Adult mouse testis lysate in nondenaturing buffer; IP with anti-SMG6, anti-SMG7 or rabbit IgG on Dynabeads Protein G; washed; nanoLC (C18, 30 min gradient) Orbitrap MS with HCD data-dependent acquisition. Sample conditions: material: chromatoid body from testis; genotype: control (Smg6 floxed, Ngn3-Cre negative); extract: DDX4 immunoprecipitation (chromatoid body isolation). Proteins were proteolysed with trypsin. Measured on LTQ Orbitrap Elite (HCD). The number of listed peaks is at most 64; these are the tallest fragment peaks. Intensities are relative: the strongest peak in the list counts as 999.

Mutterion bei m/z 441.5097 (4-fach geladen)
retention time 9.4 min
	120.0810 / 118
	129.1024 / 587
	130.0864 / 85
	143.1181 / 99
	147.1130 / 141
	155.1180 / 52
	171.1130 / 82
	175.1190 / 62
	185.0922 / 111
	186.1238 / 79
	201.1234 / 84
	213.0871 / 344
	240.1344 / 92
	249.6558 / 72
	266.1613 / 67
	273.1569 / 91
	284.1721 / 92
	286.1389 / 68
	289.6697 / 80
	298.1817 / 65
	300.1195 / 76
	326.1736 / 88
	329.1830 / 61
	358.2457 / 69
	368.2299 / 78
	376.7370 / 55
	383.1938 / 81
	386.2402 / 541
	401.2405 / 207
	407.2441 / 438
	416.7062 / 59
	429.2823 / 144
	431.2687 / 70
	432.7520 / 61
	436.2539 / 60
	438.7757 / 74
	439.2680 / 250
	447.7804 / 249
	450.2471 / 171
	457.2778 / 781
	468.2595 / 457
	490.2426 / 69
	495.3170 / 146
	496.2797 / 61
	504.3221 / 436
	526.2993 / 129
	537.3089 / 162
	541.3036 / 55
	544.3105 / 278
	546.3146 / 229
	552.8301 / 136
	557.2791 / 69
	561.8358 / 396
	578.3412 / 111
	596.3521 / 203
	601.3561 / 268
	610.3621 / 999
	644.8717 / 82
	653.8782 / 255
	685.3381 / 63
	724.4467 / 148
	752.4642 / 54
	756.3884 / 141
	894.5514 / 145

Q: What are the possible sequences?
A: KGSLASPDLGLKKPSHK [99%]

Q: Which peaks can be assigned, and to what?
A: 129.10 -> y1-H2O, 130.09 -> y1-NH3, 143.12 -> internal LG-CO, 147.11 -> y1, 171.11 -> internal LG, 185.09 -> internal SP, 186.12 -> b2, 201.12 -> internal SL, 213.09 -> internal PD, 266.16 -> y2-H2O, 273.16 -> b3, 284.17 -> y2, 286.14 -> internal DLG, 300.12 -> internal SPD, 326.17 -> internal PDL, 329.18 -> internal GSLA, 358.25 -> a4, 368.23 -> b4-H2O, 383.19 -> internal PDLG, 386.24 -> b4, 407.24 -> y11+++, 429.28 -> a5, 436.25 -> y12+++, 438.78 -> y8-H2O++, 439.27 -> b5-H2O, 447.78 -> y8++, 450.25 -> y4-H2O, 457.28 -> b5, 468.26 -> y4, 495.32 -> y9-H2O++, 496.28 -> internal PDLGL, 504.32 -> y9++, 526.30 -> b6-H2O, 544.31 -> b6, 552.83 -> y10-H2O++, 561.84 -> y10++, 578.34 -> y5-H2O, 596.35 -> y5, 601.36 -> y11-H2O++, 610.36 -> y11++, 644.87 -> y12-H2O++, 653.88 -> y12++, 724.45 -> y6, 756.39 -> b8, 894.55 -> y8

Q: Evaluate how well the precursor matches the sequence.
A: m/z calculated: 441.5098. Resulting error: -0.2 ppm.

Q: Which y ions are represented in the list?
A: y1, y2, y4, y5, y6, y8, y9, y10, y11 and y12.

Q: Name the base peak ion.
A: Ion y11++ is the peak at m/z 610.3621: the last 11 residues (PDLGLKKPSHK), charge 2+.